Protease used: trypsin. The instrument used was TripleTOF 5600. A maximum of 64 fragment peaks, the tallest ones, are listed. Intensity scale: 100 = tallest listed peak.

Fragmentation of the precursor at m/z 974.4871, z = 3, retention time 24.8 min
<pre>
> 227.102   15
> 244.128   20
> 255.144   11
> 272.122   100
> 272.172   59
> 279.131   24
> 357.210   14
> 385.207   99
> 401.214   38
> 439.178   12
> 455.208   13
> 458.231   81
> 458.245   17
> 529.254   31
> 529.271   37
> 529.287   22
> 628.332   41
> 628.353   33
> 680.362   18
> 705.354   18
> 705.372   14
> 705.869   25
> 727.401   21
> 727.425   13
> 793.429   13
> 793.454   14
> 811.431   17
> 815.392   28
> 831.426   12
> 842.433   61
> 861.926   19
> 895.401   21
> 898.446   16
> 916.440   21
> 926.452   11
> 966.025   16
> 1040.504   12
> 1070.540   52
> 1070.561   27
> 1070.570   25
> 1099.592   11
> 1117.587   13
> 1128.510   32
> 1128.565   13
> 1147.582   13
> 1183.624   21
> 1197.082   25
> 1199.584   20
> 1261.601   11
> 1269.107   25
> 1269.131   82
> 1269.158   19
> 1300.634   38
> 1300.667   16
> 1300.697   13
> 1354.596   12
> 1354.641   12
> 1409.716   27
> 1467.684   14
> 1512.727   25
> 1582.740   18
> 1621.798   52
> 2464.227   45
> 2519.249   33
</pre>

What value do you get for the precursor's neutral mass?
The m/z less the proton mass (1.00728), all multiplied by 3, is 2920.439 Da.

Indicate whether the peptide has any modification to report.
No, none.

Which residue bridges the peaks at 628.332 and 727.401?
With a residue mass of 99.068, valine (V) matches the gap of 99.069.

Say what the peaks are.
| m/z | ion |
|---|---|
| 272.122 | b3 |
| 385.207 | b4 |
| 1269.131 | y23++ |
| 458.231 | y4 |
| 842.433 | y8 |
| 272.172 | y2 |
| 1070.540 | y10 |
| 1621.798 | y15 |
| 2464.227 | b23 |
| 628.332 | y6 |
| 401.214 | y3 |
| 1300.634 | b12 |
| 529.271 | y5 |
| 2519.249 | y23-H2O |
| 1409.716 | y13 |
| 1070.561 | b10 |
| 1512.727 | b14 |
| 1183.624 | y11 |
| 727.401 | y7 |
| 244.128 | a3 |
| 1199.584 | b11 |
| 861.926 | y16++ |
| 680.362 | b7 |
| 227.102 | int PE |
| 705.372 | y13++ |
| 793.454 | b8 |
| 357.210 | a4 |
| 439.178 | int PDPE |
| 926.452 | y17++ |
| 255.144 | y2-NH3 |

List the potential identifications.
DGVIPPTLNYETPDPEIDLDVVAGEPR
Match probability: 99%

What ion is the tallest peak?
The peak at m/z 272.122 is b3: the first 3 residues (DGV), charge 1+.

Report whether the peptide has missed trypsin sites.
No missed sites.

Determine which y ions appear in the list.
y2, y3, y4, y5, y6, y7, y8, y10, y11, y13, y15, y16, y17 and y23.

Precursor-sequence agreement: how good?
The theoretical value, m/z 974.4853, yields a relative error of +1.8 ppm.